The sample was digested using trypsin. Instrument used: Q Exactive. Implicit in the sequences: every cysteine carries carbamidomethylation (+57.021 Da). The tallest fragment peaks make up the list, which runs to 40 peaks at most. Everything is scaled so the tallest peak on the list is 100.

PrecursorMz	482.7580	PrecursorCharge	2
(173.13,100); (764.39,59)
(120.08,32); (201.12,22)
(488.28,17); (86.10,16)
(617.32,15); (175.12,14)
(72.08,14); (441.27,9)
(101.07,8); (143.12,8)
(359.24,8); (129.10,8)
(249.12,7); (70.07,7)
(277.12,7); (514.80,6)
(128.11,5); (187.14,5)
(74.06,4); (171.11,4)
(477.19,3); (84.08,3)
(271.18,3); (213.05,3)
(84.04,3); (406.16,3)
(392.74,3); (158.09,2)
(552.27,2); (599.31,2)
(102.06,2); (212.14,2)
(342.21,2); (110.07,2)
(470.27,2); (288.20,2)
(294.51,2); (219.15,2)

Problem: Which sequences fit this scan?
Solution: TVFEEAIR (confident, 99%)

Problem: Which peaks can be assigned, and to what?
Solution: V immonium (72.08), a1 (74.06), E-18 immonium (84.04), L/I immonium (86.10), E immonium (102.06), F immonium (120.08), y1-17 (158.09), a2 (173.13), y1 (175.12), b2 (201.12), internal FE-28 (249.12), y2-17 (271.18), internal FE (277.12), y2 (288.20), y3-17 (342.21), y3 (359.24), internal FEE (406.16), y4-18 (470.27), internal FEEA (477.19), y4 (488.28), y5-18 (599.31), y5 (617.32), y6 (764.39)

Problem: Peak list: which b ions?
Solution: b2.

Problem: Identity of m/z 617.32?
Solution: For m/z 617.32, the assignment is y5: the last 5 residues (EEAIR), charge 1+.

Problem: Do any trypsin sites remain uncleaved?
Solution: No, none.